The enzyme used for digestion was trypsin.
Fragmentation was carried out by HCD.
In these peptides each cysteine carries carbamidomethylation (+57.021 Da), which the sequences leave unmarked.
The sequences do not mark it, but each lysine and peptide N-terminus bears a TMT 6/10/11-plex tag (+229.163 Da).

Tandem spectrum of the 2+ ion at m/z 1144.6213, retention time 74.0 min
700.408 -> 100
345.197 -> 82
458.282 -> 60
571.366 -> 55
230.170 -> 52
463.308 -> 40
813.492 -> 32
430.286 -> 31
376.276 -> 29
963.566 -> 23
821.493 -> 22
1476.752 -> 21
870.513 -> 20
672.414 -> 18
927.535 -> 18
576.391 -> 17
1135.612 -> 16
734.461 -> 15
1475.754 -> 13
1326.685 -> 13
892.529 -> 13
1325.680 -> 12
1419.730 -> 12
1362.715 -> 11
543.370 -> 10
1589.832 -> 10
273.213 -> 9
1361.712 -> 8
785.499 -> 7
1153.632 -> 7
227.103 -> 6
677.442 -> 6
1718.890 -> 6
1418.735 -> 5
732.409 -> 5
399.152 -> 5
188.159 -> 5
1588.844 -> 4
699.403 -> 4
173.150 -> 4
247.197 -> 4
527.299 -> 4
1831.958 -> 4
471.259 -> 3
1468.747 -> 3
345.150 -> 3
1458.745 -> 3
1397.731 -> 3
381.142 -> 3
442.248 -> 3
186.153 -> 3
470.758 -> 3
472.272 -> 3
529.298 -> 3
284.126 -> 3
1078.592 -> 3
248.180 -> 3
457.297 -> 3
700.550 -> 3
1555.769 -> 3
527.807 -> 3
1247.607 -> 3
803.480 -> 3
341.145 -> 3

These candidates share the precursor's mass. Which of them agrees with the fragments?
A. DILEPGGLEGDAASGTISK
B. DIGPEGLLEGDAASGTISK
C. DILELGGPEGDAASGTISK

C, sequence DILELGGPEGDAASGTISK.

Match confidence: firm, 99%
Interpreted peaks:
ion	m/z
y1 +K	376.276
y2 +S	463.308
y3 +I	576.391
y4 +T	677.442
y5 +G	734.461
y6 +S	821.493
y7 +A	892.529
y8 +A	963.566
y9 +D	1078.592
y10 +G	1135.612
y12 +PE	1361.712
y13 +G	1418.735
y14 +G	1475.754
y15 +L	1588.844
b1 +D	345.197
b2 +I	458.282
b3 +L	571.366
b4 +E	700.408
b5 +L	813.492
b6 +G	870.513
b7 +G	927.535
b9 +PE	1153.632
b11 +GD	1325.680
y6-H2O	803.480
a2	430.286
a3	543.370
a4	672.414
a5	785.499
PE internal	227.103
GPE internal	284.126
GGPE internal	341.145
PEGD internal	399.152
tag ion	230.170
b11 13C	1326.685
y12 13C	1362.715
y14 13C	1476.752